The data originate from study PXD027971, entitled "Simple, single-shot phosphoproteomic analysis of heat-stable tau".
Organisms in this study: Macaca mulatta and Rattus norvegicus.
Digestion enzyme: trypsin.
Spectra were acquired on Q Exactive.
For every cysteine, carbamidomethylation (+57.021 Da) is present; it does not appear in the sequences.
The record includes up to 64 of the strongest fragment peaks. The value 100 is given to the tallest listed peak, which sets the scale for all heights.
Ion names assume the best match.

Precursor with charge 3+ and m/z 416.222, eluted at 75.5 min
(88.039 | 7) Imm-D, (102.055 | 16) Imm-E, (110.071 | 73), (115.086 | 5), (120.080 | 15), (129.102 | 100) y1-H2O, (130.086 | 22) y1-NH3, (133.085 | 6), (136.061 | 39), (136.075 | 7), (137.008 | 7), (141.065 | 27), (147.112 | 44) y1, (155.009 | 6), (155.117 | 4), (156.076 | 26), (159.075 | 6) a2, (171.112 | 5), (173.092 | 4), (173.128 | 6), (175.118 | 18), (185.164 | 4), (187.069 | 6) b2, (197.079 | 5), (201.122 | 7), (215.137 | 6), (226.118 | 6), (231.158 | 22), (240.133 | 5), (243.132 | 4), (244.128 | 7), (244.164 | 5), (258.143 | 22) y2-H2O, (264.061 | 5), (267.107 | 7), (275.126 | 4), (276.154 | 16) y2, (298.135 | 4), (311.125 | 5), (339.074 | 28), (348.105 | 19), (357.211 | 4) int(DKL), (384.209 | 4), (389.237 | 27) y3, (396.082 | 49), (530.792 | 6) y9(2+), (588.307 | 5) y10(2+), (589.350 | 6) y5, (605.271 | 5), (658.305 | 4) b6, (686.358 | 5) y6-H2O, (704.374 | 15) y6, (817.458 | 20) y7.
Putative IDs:
1. AN[Deamidated]DKLDTVLEK (0.99)
Mods: deamidation on N2
Molecular formula: C53H91N13O21
Intensity explained: 43%
Backbone bonds with an ion: 8 of 10
Protein: Microtubule-associated protein 2 (Map2, P15146)
Residues: 959-969
Protein's organism: Rattus norvegicus
Measured neutral mass: 1245.644 Da
Order not fixed by the main ion series: D3-K4, T7-V8